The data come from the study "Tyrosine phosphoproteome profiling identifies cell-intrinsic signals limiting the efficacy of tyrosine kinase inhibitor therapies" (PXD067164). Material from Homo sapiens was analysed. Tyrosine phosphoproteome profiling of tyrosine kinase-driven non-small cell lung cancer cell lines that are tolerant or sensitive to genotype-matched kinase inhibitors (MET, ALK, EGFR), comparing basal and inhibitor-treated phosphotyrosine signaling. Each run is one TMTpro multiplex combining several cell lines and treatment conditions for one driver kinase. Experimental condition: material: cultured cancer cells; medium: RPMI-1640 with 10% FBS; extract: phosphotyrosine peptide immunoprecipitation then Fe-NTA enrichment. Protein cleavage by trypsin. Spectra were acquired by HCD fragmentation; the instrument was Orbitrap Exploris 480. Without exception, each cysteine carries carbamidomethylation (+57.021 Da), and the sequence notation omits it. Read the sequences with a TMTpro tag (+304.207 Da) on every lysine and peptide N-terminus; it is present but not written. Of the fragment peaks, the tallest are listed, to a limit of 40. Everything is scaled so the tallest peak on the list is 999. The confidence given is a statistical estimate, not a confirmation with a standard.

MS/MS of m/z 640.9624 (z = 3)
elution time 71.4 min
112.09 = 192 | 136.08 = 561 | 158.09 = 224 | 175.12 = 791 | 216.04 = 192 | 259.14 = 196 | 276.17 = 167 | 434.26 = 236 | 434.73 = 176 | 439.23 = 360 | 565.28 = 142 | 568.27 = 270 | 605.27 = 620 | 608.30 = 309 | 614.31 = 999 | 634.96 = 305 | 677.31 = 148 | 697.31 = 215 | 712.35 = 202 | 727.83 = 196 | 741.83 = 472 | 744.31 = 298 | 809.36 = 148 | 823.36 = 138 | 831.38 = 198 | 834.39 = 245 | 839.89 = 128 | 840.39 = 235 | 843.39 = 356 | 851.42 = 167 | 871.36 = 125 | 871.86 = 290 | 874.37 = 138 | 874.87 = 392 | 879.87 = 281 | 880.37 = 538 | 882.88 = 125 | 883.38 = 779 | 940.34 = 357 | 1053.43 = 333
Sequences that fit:
* EYDRLY(ph)EEYTR [99%]
PTMs: phosphorylation on Y6; Theoretical neutral mass: 1919.8627 Da; Bond coverage: 9 of 10; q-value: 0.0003; Measured neutral mass: 1919.865 Da; Residues the ladder does not order: Y2-D3
Identified fragments: 175.12 is y1; 276.17 is y2; 439.23 is y3; 568.27 is y4; 697.31 is y5; 940.34 is y6; 1053.43 is y7; 605.27 is y8^2+; 744.31 is y10^2+; 434.26 is b1; 712.35 is b3; 434.73 is b4^2+; 677.31 is b7^2+; 741.83 is b8^2+; 823.36 is b9^2+; 158.09 is y1-NH3; 259.14 is y2-NH3; 851.42 is b4-NH3; 608.30 is p-H3PO4^3+; 634.96 is p-H2O^3+; 112.09 is imm(R-NH3); 136.08 is imm(Y); 216.04 is imm(Y(ph))